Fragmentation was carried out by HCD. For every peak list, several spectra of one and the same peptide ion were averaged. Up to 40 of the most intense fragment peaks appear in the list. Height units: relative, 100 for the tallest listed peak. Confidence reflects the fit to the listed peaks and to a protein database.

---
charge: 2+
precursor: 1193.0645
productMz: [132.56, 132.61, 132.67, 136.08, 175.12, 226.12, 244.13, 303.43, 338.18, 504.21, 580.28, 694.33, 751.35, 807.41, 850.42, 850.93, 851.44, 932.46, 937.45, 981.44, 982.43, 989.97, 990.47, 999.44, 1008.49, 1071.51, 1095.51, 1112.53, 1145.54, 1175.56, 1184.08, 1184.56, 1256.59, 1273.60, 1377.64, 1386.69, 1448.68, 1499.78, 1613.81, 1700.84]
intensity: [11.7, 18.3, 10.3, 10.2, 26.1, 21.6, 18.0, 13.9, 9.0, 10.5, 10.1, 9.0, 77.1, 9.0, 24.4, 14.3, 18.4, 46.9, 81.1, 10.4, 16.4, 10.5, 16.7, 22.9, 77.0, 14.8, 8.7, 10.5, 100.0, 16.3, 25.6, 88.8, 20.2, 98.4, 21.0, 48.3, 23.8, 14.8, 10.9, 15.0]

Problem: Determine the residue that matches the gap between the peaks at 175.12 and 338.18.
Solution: The match is tyrosine (Y): gap 163.06, residue mass 163.06.

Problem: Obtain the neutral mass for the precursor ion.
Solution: Take the m/z, subtract 1.00728, multiply what remains by 2, and you get 2384.114 Da.

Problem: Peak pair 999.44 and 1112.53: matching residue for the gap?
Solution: Taking the difference yields 113.09, in agreement with leucine or isoleucine (L/I), residue mass 113.08.

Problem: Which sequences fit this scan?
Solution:
1) GSVYDYSNLIQHASVGNNQYR [99%]

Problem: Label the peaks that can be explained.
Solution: 175.12 -> y1+; 338.18 -> y2+; 580.28 -> y4+; 694.33 -> y5+; 751.35 -> y6+; 850.42 -> y7+; 937.45 -> y8+; 1008.49 -> y9+; 1145.54 -> y10+; 1273.60 -> y11+; 1386.69 -> y12+; 1499.78 -> y13+; 1613.81 -> y14+; 807.41 -> y14++; 1700.84 -> y15+; 850.93 -> y15++; 932.46 -> y16++; 989.97 -> y17++; 1071.51 -> y18++; 244.13 -> b3+; 999.44 -> b9+; 1112.53 -> b10+; 1377.64 -> b12+; 1448.68 -> b13+; 990.47 -> y9-H2O+; 1256.59 -> y11-NH3+; 226.12 -> b3-H2O+; 504.21 -> b5-H2O+; 1095.51 -> b10-NH3+; 1184.56 -> precursor-NH3++; 136.08 -> Imm-Y; 851.44 -> y15++ iso1

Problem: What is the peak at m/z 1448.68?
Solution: The ion at m/z 1448.68 is b13+, corresponding to the first 13 residues (GSVYDYSNLIQHA), charge 1+.

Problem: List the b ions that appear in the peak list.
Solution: b3, b9, b10, b12 and b13.

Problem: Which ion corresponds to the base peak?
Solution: At m/z 1145.54: y10+, corresponding to the last 10 residues (HASVGNNQYR), charge 1+.